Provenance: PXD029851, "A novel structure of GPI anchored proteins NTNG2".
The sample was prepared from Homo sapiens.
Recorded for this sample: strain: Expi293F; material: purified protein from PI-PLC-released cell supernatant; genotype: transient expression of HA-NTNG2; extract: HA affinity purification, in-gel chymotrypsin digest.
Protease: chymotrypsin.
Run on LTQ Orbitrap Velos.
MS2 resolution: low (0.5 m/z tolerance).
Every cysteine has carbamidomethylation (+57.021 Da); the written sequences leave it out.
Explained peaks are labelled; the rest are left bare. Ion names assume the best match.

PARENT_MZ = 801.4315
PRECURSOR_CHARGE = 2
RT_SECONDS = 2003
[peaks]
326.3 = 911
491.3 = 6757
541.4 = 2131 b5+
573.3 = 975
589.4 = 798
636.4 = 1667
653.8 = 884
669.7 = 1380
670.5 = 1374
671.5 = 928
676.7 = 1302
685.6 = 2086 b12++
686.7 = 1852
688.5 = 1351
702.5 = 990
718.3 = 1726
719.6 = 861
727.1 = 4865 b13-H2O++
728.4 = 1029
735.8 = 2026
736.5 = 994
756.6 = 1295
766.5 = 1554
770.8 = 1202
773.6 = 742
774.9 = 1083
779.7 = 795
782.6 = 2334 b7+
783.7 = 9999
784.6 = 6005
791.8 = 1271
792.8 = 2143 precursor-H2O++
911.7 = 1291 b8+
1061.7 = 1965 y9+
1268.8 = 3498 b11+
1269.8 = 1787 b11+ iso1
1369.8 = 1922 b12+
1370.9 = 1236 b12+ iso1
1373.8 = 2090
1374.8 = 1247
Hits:
  KAELVQLEDEITTL	high
Modified residues: none; Monoisotopic mass: 1600.8560 Da; Error: -4.7 ppm; Matched intensity: 31%; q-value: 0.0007; Taxon: Homo sapiens; Residues the ladder does not order: K1-V5, Q6-L7, D9-I11, T13-L14